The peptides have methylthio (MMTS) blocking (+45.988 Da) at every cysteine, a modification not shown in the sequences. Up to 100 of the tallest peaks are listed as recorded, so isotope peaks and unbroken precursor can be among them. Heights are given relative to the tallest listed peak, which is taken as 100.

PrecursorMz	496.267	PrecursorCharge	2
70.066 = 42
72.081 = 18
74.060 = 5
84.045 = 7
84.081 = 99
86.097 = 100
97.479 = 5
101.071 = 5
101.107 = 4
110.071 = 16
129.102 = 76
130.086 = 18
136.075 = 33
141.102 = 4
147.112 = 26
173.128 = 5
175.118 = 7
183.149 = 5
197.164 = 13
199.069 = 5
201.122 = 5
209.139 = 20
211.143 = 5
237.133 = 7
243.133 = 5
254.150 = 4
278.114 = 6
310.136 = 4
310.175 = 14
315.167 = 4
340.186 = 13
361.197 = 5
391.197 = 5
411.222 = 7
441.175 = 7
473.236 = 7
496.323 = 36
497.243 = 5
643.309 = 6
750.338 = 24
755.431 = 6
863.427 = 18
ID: KIYNYYK
Confidence in the match: near certain, 99%
Modifications: none | Calculated mass: 990.5175 Da | Share of listed intensity explained: 61% | Organism: Saccharomyces cerevisiae | Order not fixed by the main ion series: Y3-N4
Fragment ions: imm. K-NH3 84.081, imm. L/I 86.097, a_1 101.107, y_1-H2O 129.102, y_1-NH3 130.086, imm. Y 136.075, y_1 147.112, y_2 310.175, int(IYN) 391.197, int(YNY) 441.175, y_3 473.236, y_5 750.338, y_6 863.427

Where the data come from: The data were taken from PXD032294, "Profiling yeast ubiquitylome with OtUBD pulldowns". Sample origin: Saccharomyces cerevisiae. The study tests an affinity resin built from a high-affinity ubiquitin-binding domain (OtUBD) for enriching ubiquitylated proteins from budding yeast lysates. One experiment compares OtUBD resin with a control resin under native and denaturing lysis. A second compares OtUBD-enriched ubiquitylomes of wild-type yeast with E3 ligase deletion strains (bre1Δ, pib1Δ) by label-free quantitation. Experimental condition: material: whole cell lysate, affinity pulldown eluate; medium: YPD; time: mid-exponential phase. enzyme=trypsin. Acquisition was done on Q Exactive.